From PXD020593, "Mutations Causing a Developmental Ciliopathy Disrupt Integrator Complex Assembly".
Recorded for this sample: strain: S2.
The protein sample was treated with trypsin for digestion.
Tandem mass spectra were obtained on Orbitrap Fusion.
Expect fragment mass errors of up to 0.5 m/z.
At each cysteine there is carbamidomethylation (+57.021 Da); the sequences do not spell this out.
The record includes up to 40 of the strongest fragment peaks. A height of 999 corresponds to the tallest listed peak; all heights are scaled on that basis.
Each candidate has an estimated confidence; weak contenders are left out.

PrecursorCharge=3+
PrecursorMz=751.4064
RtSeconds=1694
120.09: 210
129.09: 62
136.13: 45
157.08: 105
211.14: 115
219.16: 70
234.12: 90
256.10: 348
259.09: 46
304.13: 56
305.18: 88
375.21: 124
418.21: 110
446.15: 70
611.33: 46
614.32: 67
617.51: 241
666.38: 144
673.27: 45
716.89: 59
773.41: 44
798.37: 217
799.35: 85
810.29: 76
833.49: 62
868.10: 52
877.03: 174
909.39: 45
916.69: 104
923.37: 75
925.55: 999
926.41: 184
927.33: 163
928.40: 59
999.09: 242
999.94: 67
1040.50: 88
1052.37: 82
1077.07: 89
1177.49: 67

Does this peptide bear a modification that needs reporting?
No, none.

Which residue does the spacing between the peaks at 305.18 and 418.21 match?
Subtraction gives 113.03, which matches the residue mass of leucine or isoleucine (L/I) (113.08).

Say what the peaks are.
{"925.55": "y17^2+", "256.10": "b3", "999.09": "y18^2+", "617.51": "y17^3+", "798.37": "y8", "120.09": "immonium F", "877.03": "y16^2+", "666.38": "y18^3+", "375.21": "a4", "418.21": "y4", "157.08": "b2", "234.12": "y2", "1077.07": "y20^2+", "305.18": "y3", "1040.50": "y10", "799.35": "y8 M+1", "1177.49": "y11", "614.32": "y6", "833.49": "y15^2+", "259.09": "y5^2+", "673.27": "a7"}

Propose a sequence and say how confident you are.
1. VGVFPSNFVQHIEPSPVLASK - near certain

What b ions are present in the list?
b2 and b3.

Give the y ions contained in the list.
y2, y3, y4, y5, y6, y8, y10, y11, y15, y16, y17, y18 and y20.

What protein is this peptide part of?
CIN85 and CD2AP related, isoform J (cindr, A0A0B4KI34, Drosophila melanogaster), residues 139 to 159.

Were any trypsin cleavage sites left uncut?
No missed sites.